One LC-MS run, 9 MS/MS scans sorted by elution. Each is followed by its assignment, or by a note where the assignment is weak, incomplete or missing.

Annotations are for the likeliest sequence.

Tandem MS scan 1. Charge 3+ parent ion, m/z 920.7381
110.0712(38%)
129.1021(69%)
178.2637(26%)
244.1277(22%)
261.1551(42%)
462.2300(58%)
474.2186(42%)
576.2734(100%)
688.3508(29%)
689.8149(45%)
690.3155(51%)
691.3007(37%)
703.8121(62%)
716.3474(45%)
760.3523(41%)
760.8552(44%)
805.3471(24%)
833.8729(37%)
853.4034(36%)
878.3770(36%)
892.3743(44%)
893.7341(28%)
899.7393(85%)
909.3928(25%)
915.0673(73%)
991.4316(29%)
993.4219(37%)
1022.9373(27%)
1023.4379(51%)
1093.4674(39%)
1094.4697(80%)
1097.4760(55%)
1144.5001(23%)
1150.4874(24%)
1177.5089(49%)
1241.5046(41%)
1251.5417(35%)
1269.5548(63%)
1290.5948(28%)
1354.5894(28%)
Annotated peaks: y2 +NK (261.1551); y4 +SN (462.2300); y5 +N (576.2734); y6 +N (690.3155); y7 +N(deam) (805.3471); y8 +S (892.3743); y9 +T (993.4219); y10 +T (1094.4697); y11 +M(ox) (1241.5046); y12 +L (1354.5894); y18²⁺ (1022.9373); b4 (474.2186); b6 +EI (716.3474); b7 +H (853.4034); b9 +ED (1097.4760); b11 +TA (1269.5548); b12²⁺ +H (703.8121); b13²⁺ +L (760.3523); b14²⁺ +M(ox) (833.8729); y1-H2O (129.1021); y2-NH3 (244.1277); y11-CH4SO (1177.5089); y12-CH4SO (1290.5948); b11-H2O (1251.5417); a6 (688.3508); p-NH3³⁺ (915.0673); imm. H (110.0712); b13²⁺ M+1 (760.8552); y18²⁺ M+1 (1023.4379)
Candidate: KTEDEIHEDTAHLM(ox)TTSN(deam)NNSNNK
Probability correct: 55%
Other possibilities: KTEDEIHEDTAHLM(ox)TTSNN(deam)NSNNK - 35%; KTEDEIHEDTAHLM(ox)TTSNNN(deam)SNNK - 5%
Localization is not certain.

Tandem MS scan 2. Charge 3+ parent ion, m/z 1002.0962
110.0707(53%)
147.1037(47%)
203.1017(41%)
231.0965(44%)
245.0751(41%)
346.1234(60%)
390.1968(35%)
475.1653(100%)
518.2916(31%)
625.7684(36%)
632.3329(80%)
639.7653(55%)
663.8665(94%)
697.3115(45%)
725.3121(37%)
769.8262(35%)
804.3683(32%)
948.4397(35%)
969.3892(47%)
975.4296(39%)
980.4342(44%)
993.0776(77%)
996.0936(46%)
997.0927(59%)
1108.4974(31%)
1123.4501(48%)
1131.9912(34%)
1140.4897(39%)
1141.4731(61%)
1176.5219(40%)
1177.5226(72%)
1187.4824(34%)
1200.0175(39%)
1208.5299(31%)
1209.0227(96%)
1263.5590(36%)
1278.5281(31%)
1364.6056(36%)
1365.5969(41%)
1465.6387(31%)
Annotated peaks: y3 +NEK (390.1968); y4 +K (518.2916); y5 +N (632.3329); y8 +NSN(deam) (948.4397); y10 +NN (1176.5219); y11 +S (1263.5590); y12 +T (1364.6056); y13 +T (1465.6387); y21²⁺ (1208.5299); b2 +TE (231.0965); b3 +D (346.1234); b4 +E (475.1653); b6 +IH (725.3121); b8 +ED (969.3892); b10 +TA (1141.4731); b11 +H (1278.5281); b11²⁺ (639.7653); b13²⁺ +LM(ox) (769.8262); y21-NH3²⁺ (1200.0175); b10-H2O (1123.4501); a2 (203.1017); a6 (697.3115); p-CH4SO³⁺ (980.4342); p-NH3³⁺ (996.0936); int ED (245.0751); imm. H (110.0707); y10 M+1 (1177.5226); y21²⁺ M+1 (1209.0227)
Candidate: TEDEIHEDTAHLM(ox)TTSNNNSN(deam)NKNEK isolated at M+1
Probability correct: 45%
Other possibilities: TEDEIHEDTAHLM(ox)TTSNN(deam)NSN(deam)NKNEK - 20%; TEDEIHEDTAHLM(ox)TTSNN(deam)NSNN(deam)KNEK - 5%; something else - 30%

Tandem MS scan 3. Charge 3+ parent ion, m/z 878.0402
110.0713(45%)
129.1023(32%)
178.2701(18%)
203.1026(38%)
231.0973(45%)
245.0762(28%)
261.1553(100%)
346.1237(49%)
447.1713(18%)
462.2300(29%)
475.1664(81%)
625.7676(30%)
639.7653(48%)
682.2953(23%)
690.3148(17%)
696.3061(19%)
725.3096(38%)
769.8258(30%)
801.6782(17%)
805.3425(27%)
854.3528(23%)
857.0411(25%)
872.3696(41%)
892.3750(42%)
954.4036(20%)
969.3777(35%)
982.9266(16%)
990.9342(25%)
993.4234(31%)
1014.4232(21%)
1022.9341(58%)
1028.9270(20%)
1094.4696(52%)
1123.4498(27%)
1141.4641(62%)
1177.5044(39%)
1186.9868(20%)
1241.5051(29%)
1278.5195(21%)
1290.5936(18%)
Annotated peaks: y2 +NK (261.1553); y4 +SN (462.2300); y6 +NN (690.3148); y7 +N(deam) (805.3425); y8 +S (892.3750); y9 +T (993.4234); y10 +T (1094.4696); y11 +M(ox) (1241.5051); y17²⁺ (954.4036); y18²⁺ +H (1022.9341); b2 +TE (231.0973); b3 +D (346.1237); b4 +E (475.1664); b6 +IH (725.3096); b7 +E (854.3528); b8 +D (969.3777); b10 +TA (1141.4641); b11 +H (1278.5195); b11²⁺ (639.7653); b12²⁺ +L (696.3061); b13²⁺ +M(ox) (769.8258); b18²⁺ (1028.9270); y1-H2O (129.1023); y11-CH4SO (1177.5044); y12-CH4SO (1290.5936); y18-CH4SO²⁺ (990.9342); y18-NH3²⁺ (1014.4232); b10-H2O (1123.4498); a2 (203.1026); a4 (447.1713); p-NH3³⁺ (872.3696); int ED (245.0762); imm. H (110.0713)
Candidate: TEDEIHEDTAHLM(ox)TTSN(deam)NNSNNK
Probability correct: 90%
Other possibilities: none
Chemical formula: C103H162N32O47S
Share of listed intensity explained: 89%
Order not fixed by the main ion series: T1-E2, T9-A10, S20-N21, N22-K23

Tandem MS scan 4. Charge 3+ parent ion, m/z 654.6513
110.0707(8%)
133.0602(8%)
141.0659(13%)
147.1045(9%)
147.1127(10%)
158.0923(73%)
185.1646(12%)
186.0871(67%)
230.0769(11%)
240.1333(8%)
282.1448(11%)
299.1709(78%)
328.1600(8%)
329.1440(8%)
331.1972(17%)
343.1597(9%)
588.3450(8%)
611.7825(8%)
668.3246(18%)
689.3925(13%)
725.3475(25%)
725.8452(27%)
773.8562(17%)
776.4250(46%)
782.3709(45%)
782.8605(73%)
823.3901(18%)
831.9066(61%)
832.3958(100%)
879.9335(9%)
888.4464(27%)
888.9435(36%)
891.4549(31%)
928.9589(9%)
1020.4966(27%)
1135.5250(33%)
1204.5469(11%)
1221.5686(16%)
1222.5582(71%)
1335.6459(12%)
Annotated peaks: y1 +K (147.1127); y3 +PS (331.1972); y5 +TR (588.3450); y6 +T (689.3925); y7 +S (776.4250); y8 +N(deam) (891.4549); y9 +E (1020.4966); y10 +D (1135.5250); y11 +S (1222.5582); y11²⁺ (611.7825); y12 +L (1335.6459); y12²⁺ (668.3246); y13²⁺ +N (725.3475); y14²⁺ +N(deam) (782.8605); y15²⁺ +V (832.3958); y16²⁺ +I (888.9435); b2 +NA (186.0871); b3 +I (299.1709); y11-H2O (1204.5469); y14-H2O²⁺ (773.8562); y15-H2O²⁺ (823.3901); y16-H2O²⁺ (879.9335); b3-NH3 (282.1448); a2 (158.0923); int N(deam)N (230.0769); int VN(deam)N (329.1440); int N(deam)NL (343.1597); y13²⁺ M+1 (725.8452)
Candidate: NAIVN(deam)NLSDEN(deam)STTRPSK
Probability correct: 75%
Other possibilities: NAIVNN(deam)LSDEN(deam)STTRPSK - 20%
Localization is not certain.

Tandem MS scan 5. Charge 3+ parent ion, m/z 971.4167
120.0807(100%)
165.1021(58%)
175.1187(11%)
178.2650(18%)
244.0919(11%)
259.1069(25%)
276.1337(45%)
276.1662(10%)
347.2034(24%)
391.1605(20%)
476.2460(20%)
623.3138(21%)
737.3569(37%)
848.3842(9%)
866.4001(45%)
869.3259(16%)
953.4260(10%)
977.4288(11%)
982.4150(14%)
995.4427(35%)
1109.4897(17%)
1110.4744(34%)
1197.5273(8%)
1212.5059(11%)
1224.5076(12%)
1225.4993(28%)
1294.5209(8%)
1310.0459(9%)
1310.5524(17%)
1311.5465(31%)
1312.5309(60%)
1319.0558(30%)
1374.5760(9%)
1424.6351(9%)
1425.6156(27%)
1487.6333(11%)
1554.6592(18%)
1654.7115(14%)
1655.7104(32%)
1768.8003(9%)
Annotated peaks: y1 +R (175.1187); y2 +T (276.1662); y3 +A (347.2034); y4 +E (476.2460); y5 +F (623.3138); y6 +N (737.3569); y7 +E (866.4001); y8 +E (995.4427); y9 +N(deam) (1110.4744); y10 +D (1225.4993); y11 +S (1312.5309); y12 +L (1425.6156); y13 +E (1554.6592); y14 +T (1655.7104); y15 +L (1768.8003); y16²⁺ +H (953.4260); b2 +FQ (276.1337); b3 +D (391.1605); b12 (1487.6333); b22²⁺ (1319.0558); y3-H2O²⁺ (165.1021); y7-H2O (848.3842); y8-H2O (977.4288); y11-H2O (1294.5209); y23-NH3²⁺ (1374.5760); b2-NH3 (259.1069); b22-H2O²⁺ (1310.0459); int QD (244.0919); imm. F (120.0807); b22-H2O²⁺ M+1 (1310.5524)
Candidate: FQDEEQTEHLTELSDN(deam)EENFEATR
Probability correct: 95%
Other possibilities: none
Chemical formula: C121H178N32O52
Share of listed intensity explained: 84%
Order not fixed by the main ion series: F1-Q2, E4-E8

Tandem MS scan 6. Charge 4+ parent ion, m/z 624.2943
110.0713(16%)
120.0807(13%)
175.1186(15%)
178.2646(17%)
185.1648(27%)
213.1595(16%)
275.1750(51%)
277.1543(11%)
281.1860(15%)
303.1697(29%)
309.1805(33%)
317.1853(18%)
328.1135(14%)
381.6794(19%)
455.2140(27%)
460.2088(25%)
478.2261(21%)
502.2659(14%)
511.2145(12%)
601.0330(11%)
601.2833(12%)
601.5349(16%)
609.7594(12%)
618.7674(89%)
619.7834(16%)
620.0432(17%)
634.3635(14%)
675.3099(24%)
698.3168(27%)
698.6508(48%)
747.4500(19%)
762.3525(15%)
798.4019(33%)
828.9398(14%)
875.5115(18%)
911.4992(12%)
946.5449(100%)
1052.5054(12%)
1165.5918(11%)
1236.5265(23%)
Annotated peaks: y1 +R (175.1186); y4 +STD (478.2261); y6 +HF (762.3525); y6²⁺ (381.6794); y7²⁺ +F (455.2140); y10 +PDD (1236.5265); y10²⁺ (618.7674); y11²⁺ +L (675.3099); y17³⁺ (698.3168); y10-H2O²⁺ (609.7594); int PDD (328.1135); imm. H (110.0713); imm. F (120.0807); y17³⁺ M+1 (698.6508)
Candidate: N(deam)RKNDTHYLLPDDFHFSTDR isolated at M+2
Probability correct: 50%
Other possibilities: NRKN(deam)DTHYLLPDDFHFSTDR isolated at M+2 - 40%

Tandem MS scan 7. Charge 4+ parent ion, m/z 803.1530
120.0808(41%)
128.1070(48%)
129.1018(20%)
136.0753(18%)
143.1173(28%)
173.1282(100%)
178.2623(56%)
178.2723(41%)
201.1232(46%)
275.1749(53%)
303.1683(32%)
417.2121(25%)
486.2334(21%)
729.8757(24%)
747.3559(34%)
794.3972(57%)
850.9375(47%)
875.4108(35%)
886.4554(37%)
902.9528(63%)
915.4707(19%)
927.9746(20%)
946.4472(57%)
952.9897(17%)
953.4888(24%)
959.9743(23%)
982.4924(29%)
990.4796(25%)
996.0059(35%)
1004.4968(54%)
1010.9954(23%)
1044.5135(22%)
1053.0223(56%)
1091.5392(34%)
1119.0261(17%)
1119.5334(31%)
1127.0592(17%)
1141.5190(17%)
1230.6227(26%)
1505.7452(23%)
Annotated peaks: y12²⁺ (729.8757); y13²⁺ +E (794.3972); y14²⁺ +I (850.9375); y15²⁺ +A (886.4554); y16²⁺ +M(ox) (959.9743); b2 +SL (201.1232); b9 (1091.5392); y1-H2O (129.1018); y16-CH4SO²⁺ (927.9746); a2 (173.1282); imm. F (120.0808)
Candidate: SLSINEK(cam)DFVTM(ox)AIEIINDIRDDDIEK
Probability correct: 25%
Other possibilities: SLSINEKD(cam)FVTM(ox)AIEIINDIRDDDIEK - 5%; SLSINE(cam)KDFVTM(ox)AIEIINDIRDDDIEK - 5%; something else - 65%
Localization is not certain.

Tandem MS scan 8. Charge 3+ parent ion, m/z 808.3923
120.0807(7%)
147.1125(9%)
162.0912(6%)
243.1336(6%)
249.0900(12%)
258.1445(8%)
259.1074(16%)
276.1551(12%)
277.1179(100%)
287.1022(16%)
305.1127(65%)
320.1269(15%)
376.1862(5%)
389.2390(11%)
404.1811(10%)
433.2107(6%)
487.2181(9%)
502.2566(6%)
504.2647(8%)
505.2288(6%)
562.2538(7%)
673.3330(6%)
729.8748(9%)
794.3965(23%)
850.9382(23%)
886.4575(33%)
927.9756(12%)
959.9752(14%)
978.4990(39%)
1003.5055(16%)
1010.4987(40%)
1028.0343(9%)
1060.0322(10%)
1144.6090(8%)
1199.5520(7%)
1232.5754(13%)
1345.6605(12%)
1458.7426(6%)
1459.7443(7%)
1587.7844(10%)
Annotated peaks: y1 +K (147.1125); y2 +E (276.1551); y3 +I (389.2390); y4 +D (504.2647); y8 (1003.5055); y8²⁺ (502.2566); y10 +ND (1232.5754); y11 +I (1345.6605); y11²⁺ (673.3330); y12 +I (1458.7426); y12²⁺ (729.8748); y13 +E (1587.7844); y13²⁺ (794.3965); y14²⁺ +I (850.9382); y15²⁺ +A (886.4575); y16²⁺ +M(ox) (959.9752); y17²⁺ +T (1010.4987); y18²⁺ +V (1060.0322); b2 +(ac)-DF (305.1127); b3 +V (404.1811); b4 +T (505.2288); y2-H2O (258.1445); y16-CH4SO²⁺ (927.9756); y17-CH4SO²⁺ (978.4990); y18-CH4SO²⁺ (1028.0343); b2-H2O (287.1022); b4-H2O (487.2181); a2 (277.1179); a3 (376.1862); int IE (243.1336); int TM(ox) (249.0900); int TM(ox)A (320.1269); int TM(ox)AI (433.2107); imm. F (120.0807); y12 M+1 (1459.7443)
Candidate: (ac)-DFVTM(ox)AIEIINDIRDDDIEK
Probability correct: 85%
Other possibilities: something else - 15%
Chemical formula: C104H167N25O39S
Share of listed intensity explained: 93%
Order not fixed by the main ion series: D1-F2, N11-D12, I13-D16

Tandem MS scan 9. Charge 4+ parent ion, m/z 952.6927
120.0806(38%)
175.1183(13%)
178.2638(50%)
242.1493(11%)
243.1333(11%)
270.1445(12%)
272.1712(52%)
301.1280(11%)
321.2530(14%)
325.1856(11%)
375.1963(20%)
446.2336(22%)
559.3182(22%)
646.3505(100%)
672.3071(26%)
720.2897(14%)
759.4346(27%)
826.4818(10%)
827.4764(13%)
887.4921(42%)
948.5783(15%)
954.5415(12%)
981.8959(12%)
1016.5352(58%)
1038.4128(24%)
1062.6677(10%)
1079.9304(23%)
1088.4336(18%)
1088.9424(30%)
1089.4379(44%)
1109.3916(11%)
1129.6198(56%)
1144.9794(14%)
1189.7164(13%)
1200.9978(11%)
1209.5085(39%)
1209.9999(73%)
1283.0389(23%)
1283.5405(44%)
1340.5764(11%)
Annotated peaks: y1 +R (175.1183); y3 +AE (375.1963); y4 +A (446.2336); y5 +I (559.3182); y6 +S (646.3505); y7 +L (759.4346); y8 +Q (887.4921); y9 +E (1016.5352); y10 +I (1129.6198); b2 +YH (301.1280); b17²⁺ (1038.4128); b18²⁺ +T (1088.9424); b20²⁺ +LE (1209.9999); b21²⁺ +F (1283.5405); b18-H2O²⁺ (1079.9304); b20-H2O²⁺ (1200.9978); int QL (242.1493); int LE (243.1333); imm. F (120.0806); b18²⁺ M+1 (1089.4379)
Candidate: YHHN(deam)DISNDSQSHFDYNTLEFIIEQLSIAAER
Probability correct: 25%
Other possibilities: YHHNDISN(deam)DSQSHFDYNTLEFIIEQLSIAAER - 20%; YHHNDISNDSQSHFDYN(deam)TLEFIIEQLSIAAER - 15%; YHHNDISNDSQ(deam)SHFDYNTLEFIIEQLSIAAER - 10%; something else - 30%
Localization is not certain.

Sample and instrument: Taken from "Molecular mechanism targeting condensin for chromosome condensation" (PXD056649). organism=Saccharomyces cerevisiae. For digestion, trypsin was used. The peptides were measured on Orbitrap Fusion Lumos.